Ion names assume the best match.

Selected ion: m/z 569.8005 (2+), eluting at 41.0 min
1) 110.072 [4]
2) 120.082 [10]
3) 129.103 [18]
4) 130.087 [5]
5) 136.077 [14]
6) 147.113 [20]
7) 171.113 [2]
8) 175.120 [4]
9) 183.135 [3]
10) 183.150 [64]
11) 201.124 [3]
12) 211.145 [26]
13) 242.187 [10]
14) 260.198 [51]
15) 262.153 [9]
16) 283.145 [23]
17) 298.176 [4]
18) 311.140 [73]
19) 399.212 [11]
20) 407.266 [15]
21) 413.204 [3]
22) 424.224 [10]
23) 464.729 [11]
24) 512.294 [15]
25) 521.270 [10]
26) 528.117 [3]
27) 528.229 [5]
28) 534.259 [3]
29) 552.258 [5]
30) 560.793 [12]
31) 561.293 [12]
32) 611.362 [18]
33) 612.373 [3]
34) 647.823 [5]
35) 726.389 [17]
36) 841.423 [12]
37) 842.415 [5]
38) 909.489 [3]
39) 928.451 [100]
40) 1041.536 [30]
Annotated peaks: y1 +R 175.120; y2 +S 262.153; y3 +H 399.212; y4 +I 512.294; y5 +V 611.362; y6 +D 726.389; y7 +D 841.423; y8 +S 928.451; y8++ 464.729; y9 +L 1041.536; y9++ 521.270; b2 +PL 211.145; b3 +S 298.176; b4 +D 413.204; b5 +D 528.229; a2 183.150; precursor-H2O++ 560.793; precursor-NH3++ 561.293; internal-LS 201.124; immonium H 110.072
Candidate: PLSDDVIHSR [firm, 99%]
Modifications: none
Chemical formula: C48H79N15O17
Monoisotopic mass: 1137.5778 Da
Share of listed intensity explained: 57%
Bond coverage: 9 of 9
Protein's organism: Homo sapiens
Precursor neutral mass: 1137.586 Da
Order not shown by the fragments: none

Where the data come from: The sample was taken from Homo sapiens. Fragmentation type: HCD.